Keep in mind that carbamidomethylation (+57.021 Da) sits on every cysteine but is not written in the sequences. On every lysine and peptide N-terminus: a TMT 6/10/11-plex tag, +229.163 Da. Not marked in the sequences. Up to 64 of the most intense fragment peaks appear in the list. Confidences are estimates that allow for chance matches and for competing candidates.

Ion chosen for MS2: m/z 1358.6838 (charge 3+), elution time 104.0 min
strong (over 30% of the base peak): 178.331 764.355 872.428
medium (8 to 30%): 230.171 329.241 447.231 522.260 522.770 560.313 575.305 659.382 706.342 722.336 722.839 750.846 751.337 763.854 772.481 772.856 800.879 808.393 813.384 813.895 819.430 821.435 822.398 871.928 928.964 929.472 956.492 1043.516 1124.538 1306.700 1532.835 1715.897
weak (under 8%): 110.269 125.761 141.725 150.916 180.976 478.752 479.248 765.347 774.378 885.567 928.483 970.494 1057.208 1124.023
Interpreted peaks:
mz,ion
447.231,y4
560.313,y5 +L
659.382,y6 +V
772.481,y7 +I
885.567,y8 +L
1306.700,y12
1715.897,y16
329.241,b1 +V
575.305,b3 +MD
706.342,b4 +M
819.430,b5 +L
956.492,b6 +H
478.752,b6^2
1043.516,b7 +S
522.260,b7^2
722.336,b11^2
772.856,b12^2 +T
822.398,b13^2 +V
871.928,b14^2 +V
928.483,b15^2 +I
763.854,b12-H2O^2
813.384,b13-H2O^2
230.171,tag ion
722.839,b11^2+i
764.355,b12-H2O^2+i
Suggested sequence: VMDMLHSMGPDTVVITSSDLPSPQGSNYLIVLGSQR
Estimated confidence: 99%
Elemental formula: C173[13C]4H290N45[15N]O57S3
Calculated mass: 4073.0475 Da
Intensity explained: 54%
Bond coverage: 18 of 35
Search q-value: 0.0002
Protein's organism: Homo sapiens
Measured neutral mass: 4073.030 Da

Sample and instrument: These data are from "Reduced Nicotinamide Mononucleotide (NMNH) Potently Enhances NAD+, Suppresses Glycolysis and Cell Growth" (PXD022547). The sample was prepared from Homo sapiens. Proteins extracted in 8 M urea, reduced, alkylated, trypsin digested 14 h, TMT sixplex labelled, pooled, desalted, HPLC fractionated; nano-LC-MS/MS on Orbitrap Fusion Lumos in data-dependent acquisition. Recorded for this sample: material: cultured cells. Proteins were digested with trypsin. These are HCD spectra acquired on Orbitrap Fusion Lumos.